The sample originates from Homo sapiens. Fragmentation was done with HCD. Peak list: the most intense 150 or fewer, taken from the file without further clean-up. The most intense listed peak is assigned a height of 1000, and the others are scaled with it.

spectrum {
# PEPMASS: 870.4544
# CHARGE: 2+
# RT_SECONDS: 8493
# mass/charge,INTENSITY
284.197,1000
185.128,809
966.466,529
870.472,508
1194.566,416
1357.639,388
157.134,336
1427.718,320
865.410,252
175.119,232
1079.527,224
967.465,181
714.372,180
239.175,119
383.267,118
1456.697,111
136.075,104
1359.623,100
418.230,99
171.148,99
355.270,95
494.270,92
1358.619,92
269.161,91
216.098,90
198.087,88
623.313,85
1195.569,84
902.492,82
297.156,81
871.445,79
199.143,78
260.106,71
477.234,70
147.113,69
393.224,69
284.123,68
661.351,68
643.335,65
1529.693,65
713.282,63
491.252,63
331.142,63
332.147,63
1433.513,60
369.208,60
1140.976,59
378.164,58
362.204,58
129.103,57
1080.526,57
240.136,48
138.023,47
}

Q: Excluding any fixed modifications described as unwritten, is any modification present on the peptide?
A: No, none to report.

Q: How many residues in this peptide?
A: Residue count: 15.

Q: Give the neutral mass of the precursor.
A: Subtract 1.00728 from the m/z and multiply the result by 2: 1738.894 Da.

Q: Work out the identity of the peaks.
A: 136.075 Y immonium | 157.134 a2 | 171.148 int. VV-CO | 175.119 y1 | 185.128 b2 | 198.087 int. TN-H2O | 199.143 int. VV | 216.098 int. TN | 284.197 b3 | 355.270 a4 | 362.204 int. VVY | 378.164 int. VYD | 383.267 b4 | 393.224 y3 | 477.234 int. VVYD | 491.252 int. VYDI | 494.270 y4 | 623.313 y5 | 643.335 b6-H2O | 661.351 b6 | 865.410 y7 | 966.466 y8 | 967.465 y8 isotope | 1079.527 y9 | 1080.526 y9 isotope | 1194.566 y10 | 1195.569 y10 isotope | 1357.639 y11 | 1456.697 y12

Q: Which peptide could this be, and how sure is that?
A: AIVVYDITNQETFAR
Confidence: secure

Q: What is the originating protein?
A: Ras-related protein Rab-5B (RAB5B, P61020), residues 96 to 110.

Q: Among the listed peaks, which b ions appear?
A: b2, b3, b4 and b6.